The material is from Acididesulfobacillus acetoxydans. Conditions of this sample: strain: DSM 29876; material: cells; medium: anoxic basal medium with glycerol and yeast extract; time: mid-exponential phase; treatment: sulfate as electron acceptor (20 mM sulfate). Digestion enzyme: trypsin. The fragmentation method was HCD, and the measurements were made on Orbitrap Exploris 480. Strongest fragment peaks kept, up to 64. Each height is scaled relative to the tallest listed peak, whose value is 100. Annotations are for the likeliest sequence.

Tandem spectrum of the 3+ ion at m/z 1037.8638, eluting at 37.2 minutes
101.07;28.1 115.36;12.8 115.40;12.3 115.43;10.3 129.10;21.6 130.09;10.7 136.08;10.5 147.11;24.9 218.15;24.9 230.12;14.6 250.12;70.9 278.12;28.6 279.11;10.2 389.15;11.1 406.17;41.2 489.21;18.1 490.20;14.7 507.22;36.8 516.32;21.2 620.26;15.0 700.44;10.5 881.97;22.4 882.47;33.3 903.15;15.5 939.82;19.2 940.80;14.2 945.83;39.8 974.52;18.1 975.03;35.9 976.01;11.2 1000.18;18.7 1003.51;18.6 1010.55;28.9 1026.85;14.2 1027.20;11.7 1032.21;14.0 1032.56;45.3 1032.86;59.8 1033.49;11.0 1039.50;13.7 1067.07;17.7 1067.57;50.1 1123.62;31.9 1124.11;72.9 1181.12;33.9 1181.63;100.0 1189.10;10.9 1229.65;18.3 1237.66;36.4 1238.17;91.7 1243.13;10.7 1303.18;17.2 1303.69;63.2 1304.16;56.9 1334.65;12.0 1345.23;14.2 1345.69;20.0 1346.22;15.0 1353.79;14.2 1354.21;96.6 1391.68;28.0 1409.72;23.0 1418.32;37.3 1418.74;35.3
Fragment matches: 101.07 immonium Q, 129.10 y1-18, 130.09 y1-17, 136.08 immonium Y, 147.11 y1, 218.15 y2, 250.12 a2, 278.12 b2, 389.15 b3-17, 406.17 b3, 489.21 b4-18, 507.22 b4, 516.32 y5, 620.26 b5-18, 700.44 y7, 881.97 y16^2+, 882.47 y16^2+ M+1, 974.52 y18^2+, 975.03 y18^2+ M+1, 1067.07 y20^2+, 1123.62 y21^2+, 1124.11 y21^2+ M+1, 1181.12 y22^2+, 1237.66 y23^2+, 1238.17 y23^2+ M+1, 1303.18 y24^2+
Assignment: NYQTMLDLNAGKGPVYMRTEEAIANLAK
Chance of being right: 90%
Modified residues: none
Elemental formula: C135H219N37O43S2
Precursor error: +5.4 ppm
Intensity explained: 44%
Cleavages seen: 13 of 27
From protein: Adenylyl-sulfate reductase (DEACI_0465, A0A8S0XAH9)
Residues: 301-328
Organism: Acididesulfobacillus acetoxydans
Stretches of unproven order: N1-Y2, N9-A10, G11-K12, G13-E21, A22-I23, A24-L26